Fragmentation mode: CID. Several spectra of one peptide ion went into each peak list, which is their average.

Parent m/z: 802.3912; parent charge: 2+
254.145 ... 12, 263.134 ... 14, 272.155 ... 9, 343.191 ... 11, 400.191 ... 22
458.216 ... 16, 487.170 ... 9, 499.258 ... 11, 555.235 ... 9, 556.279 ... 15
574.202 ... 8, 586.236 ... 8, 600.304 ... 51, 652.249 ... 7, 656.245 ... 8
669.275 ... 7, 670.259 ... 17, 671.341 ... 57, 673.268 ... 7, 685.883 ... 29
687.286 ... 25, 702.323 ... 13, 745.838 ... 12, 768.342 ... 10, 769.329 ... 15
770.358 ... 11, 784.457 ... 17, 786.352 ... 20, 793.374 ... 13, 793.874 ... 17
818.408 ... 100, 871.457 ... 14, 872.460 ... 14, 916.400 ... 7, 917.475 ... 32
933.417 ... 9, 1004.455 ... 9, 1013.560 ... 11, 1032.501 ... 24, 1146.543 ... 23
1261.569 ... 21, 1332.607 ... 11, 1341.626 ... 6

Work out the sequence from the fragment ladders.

With m/z 802.3912 and charge 2+, the precursor has a neutral mass of 1602.768 Da.

y series | from C-terminus | start H2O + H+ (19.018):
y2 263.134: +244.116 = a gap that fits F + P, or L/I + M (order open)
y3 400.191: +137.057 = H
y4 499.258: +99.067 = V
y5 600.304: +101.046 = T
y6 671.341: +71.037 = A
y7 818.408: +147.067 = F
y8 917.475: +99.067 = V
y9 1032.501: +115.026 = D
y10 1146.543: +114.042 = N
y11 1261.569: +115.026 = D
y12 1332.607: +71.038 = A
From the end of the y ladder to the whole peptide (MH+): 271.17 = an unresolved gap

b-ion ladder, read starting at the N-terminus, from a single proton (1.007):
b 272.155: +271.148 = a gap that fits D + R (order open)
b 343.191: +71.036 = A
b 458.216: +115.025 = D
b 687.286: +229.070 = a gap that fits D + N (order open)
b 786.352: +99.066 = V
b 933.417: +147.065 = F
b 1004.455: +71.038 = A
b 1341.626: +337.171 = an unresolved gap
Last b -> MH+ - H2O (whole peptide): 244.14 = a gap that fits F + P, or L/I + M (order open)

Sequence with mass gaps: (271.148 Da)ADNDVFATVH(244.116 Da).

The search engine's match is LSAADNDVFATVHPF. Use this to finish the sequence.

LSA accounts for the 271.148 gap (calc. 271.153).
PF accounts for the 244.116 gap (calc. 244.121).
Peptide mass: 1602.768 Da (calculated).

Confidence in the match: 99%
Annotation: y(7) 818.408, y(6) 671.341, y(5) 600.304, y(8) 917.475, b(7) 687.286, y(9) 1032.501, y(10) 1146.543, y(3) 400.191, y(11) 1261.569, b(8) 786.352, precursor-NH3²⁺ 793.874, b(7)-NH3 670.259, b(5) 458.216, b(8)-NH3 769.329, y(2) 263.134, precursor-H2O²⁺ 793.374, y(13)²⁺ 702.323, b(3)-H2O 254.145, y(14)²⁺ 745.838, b(4) 343.191, y(4) 499.258, y(12) 1332.607, b(8)-H2O 768.342, b(10) 1004.455, b(6)-NH3 555.235, b(9) 933.417, b(3) 272.155, b(7)-H2O 669.275, b(9)-NH3 916.400, b(13) 1341.626